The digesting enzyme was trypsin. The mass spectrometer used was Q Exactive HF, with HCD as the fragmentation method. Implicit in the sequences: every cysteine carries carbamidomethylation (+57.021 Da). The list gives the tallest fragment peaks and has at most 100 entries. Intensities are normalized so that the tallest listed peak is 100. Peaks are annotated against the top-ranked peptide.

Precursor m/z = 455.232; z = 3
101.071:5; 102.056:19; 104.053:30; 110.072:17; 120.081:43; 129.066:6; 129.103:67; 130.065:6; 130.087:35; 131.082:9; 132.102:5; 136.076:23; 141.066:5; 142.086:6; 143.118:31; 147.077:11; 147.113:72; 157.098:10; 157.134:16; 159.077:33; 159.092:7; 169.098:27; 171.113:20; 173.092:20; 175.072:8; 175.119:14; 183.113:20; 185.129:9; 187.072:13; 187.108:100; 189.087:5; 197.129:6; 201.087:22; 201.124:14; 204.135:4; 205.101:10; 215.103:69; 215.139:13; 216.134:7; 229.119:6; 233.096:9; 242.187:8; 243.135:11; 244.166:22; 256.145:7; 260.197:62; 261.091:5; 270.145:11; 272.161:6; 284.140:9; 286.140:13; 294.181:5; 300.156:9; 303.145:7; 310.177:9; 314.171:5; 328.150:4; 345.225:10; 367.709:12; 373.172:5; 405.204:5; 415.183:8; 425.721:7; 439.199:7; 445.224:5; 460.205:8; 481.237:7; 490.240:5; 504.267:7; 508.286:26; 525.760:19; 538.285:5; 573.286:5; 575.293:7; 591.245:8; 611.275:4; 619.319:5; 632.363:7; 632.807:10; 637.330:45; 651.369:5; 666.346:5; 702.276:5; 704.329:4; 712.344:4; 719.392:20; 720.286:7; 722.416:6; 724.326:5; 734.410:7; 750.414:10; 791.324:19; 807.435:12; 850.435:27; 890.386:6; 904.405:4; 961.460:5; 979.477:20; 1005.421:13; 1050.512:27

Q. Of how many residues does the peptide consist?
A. Peptide length = 12 residues.

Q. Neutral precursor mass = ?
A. 1362.674 Da, i.e. (m/z − 1.00728) × 3.

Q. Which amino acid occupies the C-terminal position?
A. That is lysine (K).

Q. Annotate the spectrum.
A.
147.113 → y1+
260.197 → y2+
504.267 → y4+
632.363 → y5+
719.392 → y6+
850.435 → y7+
425.721 → y7++
979.477 → y8+
490.240 → y8++
1050.512 → y9+
525.760 → y9++
575.293 → y10++
632.807 → y11++
215.103 → b2+
314.171 → b3+
129.103 → y1-H2O+
130.087 → y1-NH3+
242.187 → y2-H2O+
961.460 → y8-H2O+
481.237 → y8-H2O++
187.108 → a2+
286.140 → int(DVA)
300.156 → int(VAE)
373.172 → int(KED)
415.183 → int(DVAE)
460.205 → int(SKED)
102.056 → imm E
104.053 → imm M

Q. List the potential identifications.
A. VDVAEMSKEDIK
Confidence: very strong

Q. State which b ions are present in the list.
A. b2 and b3.

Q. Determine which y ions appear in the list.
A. y1, y2, y4, y5, y6, y7, y8, y9, y10 and y11.

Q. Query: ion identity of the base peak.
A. The signal at m/z 187.108 is annotated a2+: the first 2 residues (VD), charge 1+, minus CO.